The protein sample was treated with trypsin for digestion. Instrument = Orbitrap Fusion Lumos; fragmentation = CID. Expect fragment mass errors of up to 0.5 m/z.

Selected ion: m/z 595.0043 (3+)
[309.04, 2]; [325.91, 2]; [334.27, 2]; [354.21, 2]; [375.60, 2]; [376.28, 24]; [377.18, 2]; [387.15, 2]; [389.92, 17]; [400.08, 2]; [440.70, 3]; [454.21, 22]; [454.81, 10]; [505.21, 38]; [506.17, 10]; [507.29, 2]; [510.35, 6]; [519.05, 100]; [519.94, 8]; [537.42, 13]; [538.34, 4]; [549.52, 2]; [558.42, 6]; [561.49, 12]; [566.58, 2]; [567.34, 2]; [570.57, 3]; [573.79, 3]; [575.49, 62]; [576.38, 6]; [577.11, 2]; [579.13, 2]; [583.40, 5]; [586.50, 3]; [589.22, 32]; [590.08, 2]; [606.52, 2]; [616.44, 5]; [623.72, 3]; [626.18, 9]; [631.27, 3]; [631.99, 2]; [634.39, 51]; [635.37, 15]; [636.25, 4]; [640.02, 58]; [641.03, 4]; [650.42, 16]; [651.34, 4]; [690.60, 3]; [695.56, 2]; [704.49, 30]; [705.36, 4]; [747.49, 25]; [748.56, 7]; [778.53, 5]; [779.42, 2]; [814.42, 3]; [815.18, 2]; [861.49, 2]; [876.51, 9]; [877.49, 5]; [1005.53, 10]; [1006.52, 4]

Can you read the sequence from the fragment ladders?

The 3+ precursor ion, m/z 595.0043, has neutral mass 1781.991 Da.

y ladder from the C-terminus, baseline water + proton = 19.018:
y1 376.28: +357.26 = K(+229.16)
y2 505.21: +128.93 = E
y3 634.39: +129.18 = E
y4 747.49: +113.10 = L/I
y5 876.51: +129.02 = E
y6 1005.53: +129.02 = E
Intact peptide (MH+) less the final y ion: 777.47 = an unread stretch

Stepping through the b ions from the N-terminus, beginning from a proton (1.007):
b ion 537.42: +536.41 = a gap that could be C(+57.02) + F, or C(+57.02) + M(+15.99), after taking off the terminal +229.16
b ion 650.42: +113.00 = L/I
b ion 778.53: +128.11 = Q

Partial sequence: <536.41>LQEELEEK(tmt). Mass does not tell L from I, so L stands for either.

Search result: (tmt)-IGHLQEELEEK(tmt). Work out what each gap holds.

(tmt)-IGH weighs 536.327, for the gap of 536.41.
The peptide's calculated mass is 1781.993 Da.

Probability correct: 0.99
Explained peaks: b7 2+ (519.05) | b8 2+ (575.49) | b9 2+ (640.02) | y3 (634.39) | y2 (505.21) | precursor-H2O 3+ (589.22) | b10 2+ (704.49) | y4 (747.49) | y1 (376.28) | b6 2+ (454.21) | b5 2+ (389.92) | b4 (650.42) | y3 isotope (635.37) | b3 (537.42) | y2 isotope (506.17) | y6 (1005.53) | y5 (876.51) | y4 isotope (748.56) | b5 (778.53) | y3-H2O (616.44) | y5 isotope (877.49) | b3 isotope (538.34) | y6 isotope (1006.52) | b4 isotope (651.34) | b5 isotope (779.42) | y1 isotope (377.18)